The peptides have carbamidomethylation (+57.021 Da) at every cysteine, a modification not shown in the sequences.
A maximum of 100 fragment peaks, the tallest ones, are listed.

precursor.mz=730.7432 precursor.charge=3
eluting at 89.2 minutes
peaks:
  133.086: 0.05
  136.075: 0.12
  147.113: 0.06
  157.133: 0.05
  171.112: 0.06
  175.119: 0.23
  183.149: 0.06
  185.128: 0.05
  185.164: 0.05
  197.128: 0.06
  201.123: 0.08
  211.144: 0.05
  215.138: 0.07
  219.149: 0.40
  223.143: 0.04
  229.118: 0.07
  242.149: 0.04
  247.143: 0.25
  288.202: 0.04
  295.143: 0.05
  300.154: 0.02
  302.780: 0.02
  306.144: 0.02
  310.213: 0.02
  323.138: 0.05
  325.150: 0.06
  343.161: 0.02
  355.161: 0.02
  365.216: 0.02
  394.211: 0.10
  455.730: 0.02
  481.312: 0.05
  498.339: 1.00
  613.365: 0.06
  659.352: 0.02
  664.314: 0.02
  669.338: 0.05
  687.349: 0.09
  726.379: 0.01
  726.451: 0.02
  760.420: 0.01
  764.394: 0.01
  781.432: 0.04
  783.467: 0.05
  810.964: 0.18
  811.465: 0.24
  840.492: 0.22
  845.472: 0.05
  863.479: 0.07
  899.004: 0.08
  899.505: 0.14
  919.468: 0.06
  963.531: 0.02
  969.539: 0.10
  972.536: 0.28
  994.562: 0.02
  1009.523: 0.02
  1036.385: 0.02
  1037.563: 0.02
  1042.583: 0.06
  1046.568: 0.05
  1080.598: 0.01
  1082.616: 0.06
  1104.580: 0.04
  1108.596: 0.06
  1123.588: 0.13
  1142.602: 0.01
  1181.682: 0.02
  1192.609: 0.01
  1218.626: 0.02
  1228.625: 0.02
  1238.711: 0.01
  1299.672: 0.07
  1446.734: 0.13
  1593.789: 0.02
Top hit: VFFASW[Oxidation]RVVLEGGIDPILR
Certainty: likely, 70%
Lower-ranked matches: other [unlikely, 30%]
Ions assigned: 171.112 [int(GI)]; 175.119 [y1]; 183.149 [int(PI-CO)]; 201.123 [int(ID-CO)]; 211.144 [int(PI)]; 219.149 [a2]; 229.118 [int(ID)]; 247.143 [b2]; 288.202 [y2]; 295.143 [int(FF)]; 300.154 [int(LEG)]; 306.144 [int(FAS)]; 343.161 [int(GGID)]; 394.211 [b3]; 455.730 [b7++]; 481.312 [y4-NH3]; 498.339 [y4]; 613.365 [y5]; 726.451 [y6]; 783.467 [y7]; 810.964 [y14-H2O++]; 811.465 [y14-H2O++ isotope]; 840.492 [y8]; 863.479 [y15++]; 899.004 [y16++]; 899.505 [y16++ isotope]; 963.531 [y17-H2O++]; 969.539 [y9]; 972.536 [y17++]; 1009.523 [b8]; 1037.563 [y18-NH3++]; 1080.598 [a9]; 1082.616 [y10]; 1108.596 [b9]; 1181.682 [y11]

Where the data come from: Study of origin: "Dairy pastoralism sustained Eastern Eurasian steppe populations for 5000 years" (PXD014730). Organism of origin: Homo sapiens. Ancient dental calculus from individuals at archaeological sites in the Eastern Eurasian steppe was analysed by shotgun proteomics to detect dietary milk proteins. The aim was to date the onset of ruminant and horse dairying across about 5000 years. Recorded for this sample: material: dental calculus; extract: demineralized, SP3 protein extraction. Enzymatic digestion was performed using trypsin. Analysis was carried out on Q Exactive.